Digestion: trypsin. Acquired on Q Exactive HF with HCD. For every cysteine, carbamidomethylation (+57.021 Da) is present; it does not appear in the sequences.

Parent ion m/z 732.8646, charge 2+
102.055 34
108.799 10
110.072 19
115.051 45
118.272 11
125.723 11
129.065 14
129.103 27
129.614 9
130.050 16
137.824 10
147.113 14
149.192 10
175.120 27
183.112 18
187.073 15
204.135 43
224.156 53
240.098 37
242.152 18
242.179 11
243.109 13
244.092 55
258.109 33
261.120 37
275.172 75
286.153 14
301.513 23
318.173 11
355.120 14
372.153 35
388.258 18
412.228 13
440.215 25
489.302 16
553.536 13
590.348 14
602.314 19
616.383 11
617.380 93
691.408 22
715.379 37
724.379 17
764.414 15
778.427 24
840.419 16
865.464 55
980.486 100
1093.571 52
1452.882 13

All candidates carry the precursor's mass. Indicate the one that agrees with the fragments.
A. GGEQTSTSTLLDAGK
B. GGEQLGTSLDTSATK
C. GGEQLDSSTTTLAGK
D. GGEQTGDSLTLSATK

Answer: C (GGEQLDSSTTTLAGK). Number of matched b and y ions: 7 for A, 6 for B, 14 for C and 5 for D.

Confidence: 0.99
Peak assignments: 980.49 [y10], 275.17 [y3], 244.09 [b3], 865.46 [y9], 1093.57 [y11], 115.05 [b2], 204.14 [y2], 240.10 [EQ-H2O internal], 372.15 [b4], 102.06 [E immonium], 258.11 [EQ internal], 129.10 [y1-H2O], 778.43 [y8], 691.41 [y7], 602.31 [y12-H2O++], 388.26 [y4], 242.15 [QL internal], 489.30 [y5], 187.07 [GE internal], 590.35 [y6], 129.07 [AG internal], 355.12 [b4-NH3], 147.11 [y1]